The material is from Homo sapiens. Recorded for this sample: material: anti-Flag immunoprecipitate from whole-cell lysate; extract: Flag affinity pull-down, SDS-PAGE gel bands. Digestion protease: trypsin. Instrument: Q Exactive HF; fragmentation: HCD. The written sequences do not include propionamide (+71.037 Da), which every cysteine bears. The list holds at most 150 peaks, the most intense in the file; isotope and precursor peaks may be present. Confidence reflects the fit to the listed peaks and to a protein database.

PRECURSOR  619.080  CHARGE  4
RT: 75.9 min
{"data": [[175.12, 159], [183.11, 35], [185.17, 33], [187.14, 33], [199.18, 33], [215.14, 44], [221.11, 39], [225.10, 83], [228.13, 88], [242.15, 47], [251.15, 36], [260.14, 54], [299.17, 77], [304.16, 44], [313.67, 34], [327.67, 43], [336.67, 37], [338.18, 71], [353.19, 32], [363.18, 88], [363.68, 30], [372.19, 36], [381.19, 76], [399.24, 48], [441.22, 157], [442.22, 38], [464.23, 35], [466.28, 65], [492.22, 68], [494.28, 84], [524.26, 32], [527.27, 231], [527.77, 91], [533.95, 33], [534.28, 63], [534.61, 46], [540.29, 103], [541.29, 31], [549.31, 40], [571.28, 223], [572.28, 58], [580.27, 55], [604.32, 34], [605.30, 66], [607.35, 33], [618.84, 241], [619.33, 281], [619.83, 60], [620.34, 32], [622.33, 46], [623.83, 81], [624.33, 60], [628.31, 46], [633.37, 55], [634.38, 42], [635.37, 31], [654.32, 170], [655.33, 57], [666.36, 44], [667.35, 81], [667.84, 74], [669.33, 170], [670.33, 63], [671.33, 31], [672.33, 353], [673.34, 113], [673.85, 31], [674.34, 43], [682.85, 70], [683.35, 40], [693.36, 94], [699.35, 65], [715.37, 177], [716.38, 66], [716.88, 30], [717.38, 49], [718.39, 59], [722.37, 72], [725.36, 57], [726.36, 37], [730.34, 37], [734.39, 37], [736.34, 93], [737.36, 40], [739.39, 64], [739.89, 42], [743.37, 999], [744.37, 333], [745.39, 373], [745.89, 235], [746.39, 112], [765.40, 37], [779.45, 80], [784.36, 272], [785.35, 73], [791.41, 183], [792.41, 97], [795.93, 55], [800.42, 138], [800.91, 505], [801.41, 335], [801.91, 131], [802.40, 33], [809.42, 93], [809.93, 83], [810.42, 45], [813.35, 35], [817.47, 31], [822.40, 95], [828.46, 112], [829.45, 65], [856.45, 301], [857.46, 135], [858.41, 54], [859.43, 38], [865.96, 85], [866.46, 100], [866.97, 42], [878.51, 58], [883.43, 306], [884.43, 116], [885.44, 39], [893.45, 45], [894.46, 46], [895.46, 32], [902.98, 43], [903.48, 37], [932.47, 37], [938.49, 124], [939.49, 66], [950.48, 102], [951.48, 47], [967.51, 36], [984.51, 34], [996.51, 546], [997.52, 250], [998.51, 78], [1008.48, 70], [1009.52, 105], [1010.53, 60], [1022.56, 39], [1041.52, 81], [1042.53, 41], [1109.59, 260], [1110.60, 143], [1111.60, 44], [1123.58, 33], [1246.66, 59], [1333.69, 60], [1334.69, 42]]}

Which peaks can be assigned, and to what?
175.12 y1, 221.11 y3++, 225.10 internal SH, 242.15 internal LQ, 251.15 internal HI, 299.17 internal LQG, 304.16 y2, 327.67 b6-H2O++, 336.67 b6++, 338.18 internal SHI, 363.18 b7-H2O++, 363.68 b7-H2O++ 13C, 372.19 b7++, 381.19 internal GVSH, 399.24 b3, 441.22 y3, 442.22 y3 13C, 540.29 y4, 541.29 y4 13C, 571.28 b5, 572.28 b5 13C, 623.83 y10++, 624.33 y10++ 13C, 654.32 b6-H2O, 655.33 b6-H2O 13C, 667.35 y11++, 669.33 y5, 670.33 y5 13C, 671.33 y5 13C2, 672.33 b6, 673.34 b6 13C, 673.85 b13-H2O++, 674.34 b6 13C2, 682.85 b13++, 683.35 b13++ 13C, 715.37 a7, 716.38 a7 13C, 717.38 a7 13C2, 725.36 b7-H2O, 726.36 b7-H2O 13C, 739.39 b14++, 743.37 b7, 744.37 b7 13C, 745.39 y13++, 745.89 y13++ 13C, 746.39 y13++ 13C2, 784.36 y6, 785.35 y6 13C, 795.93 b15++, 800.42 y14-H2O++, 800.91 y14-NH3++, 801.41 y14-NH3++ 13C, 801.91 y14-NH3++ 13C2, 809.42 y14++, 809.93 y14++ 13C, 828.46 a8, 829.45 a8 13C, 856.45 b8, 857.46 b8 13C, 865.96 y15++, 866.46 y15++ 13C, 866.97 y15++ 13C2, 883.43 y7, 884.43 y7 13C, 885.44 y7 13C2, 902.98 b17++, 903.48 b17++ 13C, 967.51 b18++, 984.51 b9, 996.51 y8, 997.52 y8 13C, 998.51 y8 13C2, 1009.52 y18++, 1109.59 y9, 1110.60 y9 13C, 1111.60 y9 13C2, 1123.58 b11-NH3, 1246.66 y10, 1333.69 y11, 1334.69 y11 13C

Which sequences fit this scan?
RLEGDTALQGVSHIIVDEVHER
Match probability: 99%
Not ruled out: none close